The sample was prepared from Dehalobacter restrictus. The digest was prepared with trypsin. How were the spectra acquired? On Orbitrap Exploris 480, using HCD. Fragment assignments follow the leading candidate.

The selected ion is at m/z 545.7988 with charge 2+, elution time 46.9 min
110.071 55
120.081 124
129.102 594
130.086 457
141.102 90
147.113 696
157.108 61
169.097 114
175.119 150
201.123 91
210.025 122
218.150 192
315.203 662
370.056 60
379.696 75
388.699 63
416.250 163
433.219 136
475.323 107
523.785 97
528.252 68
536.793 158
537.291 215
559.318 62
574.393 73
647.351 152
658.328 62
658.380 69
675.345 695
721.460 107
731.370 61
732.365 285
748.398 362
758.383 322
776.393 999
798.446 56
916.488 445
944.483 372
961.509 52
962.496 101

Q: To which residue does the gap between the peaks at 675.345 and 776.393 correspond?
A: The step is 101.048; threonine (T) has residue mass 101.048 and matches it.

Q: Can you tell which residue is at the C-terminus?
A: That is lysine (K).

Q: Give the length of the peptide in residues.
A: Residues: 9.

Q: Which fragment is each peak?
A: 147.113 y1, 218.150 y2, 315.203 y3, 416.250 y4, 658.380 y6, 433.219 b3, 675.345 b5, 776.393 b6, 388.699 b6^2, 944.483 b8, 129.102 y1-H2O, 130.086 y1-NH3, 201.123 y2-NH3, 758.383 b6-H2O, 379.696 b6-H2O^2, 647.351 a5, 748.398 a6, 916.488 a8, 536.793 precursor-H2O^2, 141.102 int(PA-CO), 169.097 int(PA), 120.081 F immonium

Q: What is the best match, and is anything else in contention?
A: RFELETPAK [confident, 99%]